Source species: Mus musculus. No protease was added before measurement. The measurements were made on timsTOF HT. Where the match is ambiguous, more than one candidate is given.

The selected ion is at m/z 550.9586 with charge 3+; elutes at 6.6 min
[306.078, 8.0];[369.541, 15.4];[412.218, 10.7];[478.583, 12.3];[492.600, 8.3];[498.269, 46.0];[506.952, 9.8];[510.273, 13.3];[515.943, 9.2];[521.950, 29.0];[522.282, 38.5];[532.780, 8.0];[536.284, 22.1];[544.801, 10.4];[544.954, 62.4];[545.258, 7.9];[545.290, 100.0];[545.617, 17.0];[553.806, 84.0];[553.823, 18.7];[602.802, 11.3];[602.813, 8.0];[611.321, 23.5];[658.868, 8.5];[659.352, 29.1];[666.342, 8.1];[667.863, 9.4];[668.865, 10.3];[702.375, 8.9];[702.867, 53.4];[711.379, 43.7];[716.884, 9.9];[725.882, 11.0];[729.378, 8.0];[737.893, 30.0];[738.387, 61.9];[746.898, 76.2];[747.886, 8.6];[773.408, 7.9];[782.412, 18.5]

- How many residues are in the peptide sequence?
  16 residues.

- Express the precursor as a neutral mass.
  1649.854 Da; that is (m/z − 1.00728) times 3.

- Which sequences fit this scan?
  {"SAASIDGSRSRSRTLS": "almost certain"}

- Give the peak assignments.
  b5-H2O 412.218; y14+++ 498.269; y10-H2O++ 544.801; p-H2O+++ 544.954; b6 545.258; p-H2O+++ isotope 545.290; y10++ 553.806; y11-NH3++ 602.802; y11++ 611.321; y12-NH3++ 659.352; b13++ 666.342; y12++ 667.863; y13-H2O++ 702.375; y13-NH3++ 702.867; y13++ 711.379; y14-H2O++ 737.893; y14-NH3++ 738.387; y14++ 746.898; b15++ 773.408; y15++ 782.412